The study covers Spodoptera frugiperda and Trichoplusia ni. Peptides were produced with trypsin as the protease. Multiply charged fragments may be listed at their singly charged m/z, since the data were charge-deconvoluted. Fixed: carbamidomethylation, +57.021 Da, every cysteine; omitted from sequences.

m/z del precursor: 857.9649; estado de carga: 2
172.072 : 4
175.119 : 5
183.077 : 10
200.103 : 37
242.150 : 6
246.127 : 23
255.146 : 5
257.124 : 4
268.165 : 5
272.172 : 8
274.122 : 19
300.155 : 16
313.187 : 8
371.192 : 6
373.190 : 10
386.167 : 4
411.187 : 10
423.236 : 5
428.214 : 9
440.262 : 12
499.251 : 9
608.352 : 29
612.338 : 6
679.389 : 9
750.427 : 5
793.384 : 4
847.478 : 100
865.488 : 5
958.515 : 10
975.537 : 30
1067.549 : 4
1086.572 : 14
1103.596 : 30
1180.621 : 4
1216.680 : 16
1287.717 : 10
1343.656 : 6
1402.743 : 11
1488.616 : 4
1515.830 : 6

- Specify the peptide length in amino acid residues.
  Residues: 17.

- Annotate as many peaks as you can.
  175.12 y1, 272.17 y2, 440.26 y4, 608.35 y6, 679.39 y7, 750.43 y8, 847.48 y9, 975.54 y10, 1103.60 y11, 1216.68 y12, 1287.72 y13, 1402.74 y14, 1515.83 y15, 200.10 b2, 313.19 b3, 428.21 b4, 499.25 b5, 612.34 b6, 255.15 y2-NH3, 423.24 y4-NH3, 958.52 y10-NH3, 1086.57 y11-NH3, 183.08 b2-NH3, 411.19 b4-NH3, 242.15 internal QL, 257.12 internal QQ, 300.16 internal LDA

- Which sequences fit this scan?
  AQLDALQQPAAPAPAPR (very strong)

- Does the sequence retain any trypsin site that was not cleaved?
  None were missed.